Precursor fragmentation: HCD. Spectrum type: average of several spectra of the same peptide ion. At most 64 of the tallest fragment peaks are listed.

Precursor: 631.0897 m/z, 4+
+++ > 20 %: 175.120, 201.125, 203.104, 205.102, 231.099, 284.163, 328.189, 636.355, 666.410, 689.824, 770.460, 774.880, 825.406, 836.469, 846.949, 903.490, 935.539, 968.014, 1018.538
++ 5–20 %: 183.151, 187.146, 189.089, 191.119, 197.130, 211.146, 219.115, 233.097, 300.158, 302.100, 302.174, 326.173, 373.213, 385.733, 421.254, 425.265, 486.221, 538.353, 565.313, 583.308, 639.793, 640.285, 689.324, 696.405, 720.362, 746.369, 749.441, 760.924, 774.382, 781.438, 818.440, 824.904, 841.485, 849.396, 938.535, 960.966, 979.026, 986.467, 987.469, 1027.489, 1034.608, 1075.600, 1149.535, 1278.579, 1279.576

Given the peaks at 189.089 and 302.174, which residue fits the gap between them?
It works out to 113.085, which fits leucine or isoleucine (L/I) (residue mass 113.084).

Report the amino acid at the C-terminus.
It is arginine (R).

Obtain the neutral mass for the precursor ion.
The neutral mass is 2520.330 Da, from (m/z − 1.00728) × 4.

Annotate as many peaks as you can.
175.12 is y1, 425.27 is y3, 538.35 is y4, 666.41 is y5, 781.44 is y6, 696.41 is y12++, 760.92 is y13++, 818.44 is y14++, 846.95 is y15++, 903.49 is y16++, 968.01 is y17++, 1018.54 is y18++, 189.09 is b2, 302.17 is b3, 373.21 is b4, 284.16 is b3-H2O, 300.16 is internal-ELG, 302.10 is internal-GDE

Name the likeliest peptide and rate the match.
1) STIALTELGDEVRGANIDQLIHR | 0.99